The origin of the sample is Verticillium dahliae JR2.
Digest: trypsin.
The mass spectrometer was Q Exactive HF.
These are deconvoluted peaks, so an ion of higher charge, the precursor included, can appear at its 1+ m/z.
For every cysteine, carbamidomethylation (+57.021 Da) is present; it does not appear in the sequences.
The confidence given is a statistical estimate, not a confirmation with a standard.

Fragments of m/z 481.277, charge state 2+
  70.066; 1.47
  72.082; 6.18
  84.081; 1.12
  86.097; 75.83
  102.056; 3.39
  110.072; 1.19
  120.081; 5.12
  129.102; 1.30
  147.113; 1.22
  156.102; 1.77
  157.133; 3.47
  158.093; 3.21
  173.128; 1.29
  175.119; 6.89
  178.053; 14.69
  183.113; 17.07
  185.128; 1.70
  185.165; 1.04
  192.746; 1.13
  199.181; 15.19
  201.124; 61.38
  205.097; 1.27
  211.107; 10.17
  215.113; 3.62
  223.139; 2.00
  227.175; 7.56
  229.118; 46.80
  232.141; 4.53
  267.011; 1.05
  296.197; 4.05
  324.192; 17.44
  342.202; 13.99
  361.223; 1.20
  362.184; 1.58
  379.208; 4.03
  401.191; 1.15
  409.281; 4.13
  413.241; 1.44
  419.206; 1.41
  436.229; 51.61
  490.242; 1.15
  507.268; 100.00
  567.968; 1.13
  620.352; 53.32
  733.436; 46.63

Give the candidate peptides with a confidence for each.
#1 EVLLAGFGR (0.99)

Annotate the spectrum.
175.12 y1, 232.14 y2, 379.21 y3, 436.23 y4, 507.27 y5, 620.35 y6, 733.44 y7, 229.12 b2, 342.20 b3, 158.09 y1-NH3, 215.11 y2-NH3, 362.18 y3-NH3, 419.21 y4-NH3, 490.24 y5-NH3, 211.11 b2-H2O, 324.19 b3-H2O, 102.06 a1, 201.12 a2, 157.13 int(LA-CO), 185.13 int(LA), 199.18 int(LL-CO), 205.10 int(GF), 227.18 int(LL), 72.08 V immonium, 86.10 L/I immonium, 120.08 F immonium

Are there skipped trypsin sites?
No, none.

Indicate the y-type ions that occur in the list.
y1, y2, y3, y4, y5, y6 and y7.

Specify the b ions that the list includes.
b2 and b3.

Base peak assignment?
That's y5 at m/z 507.268, in other words the last 5 residues (AGFGR), charge 1+.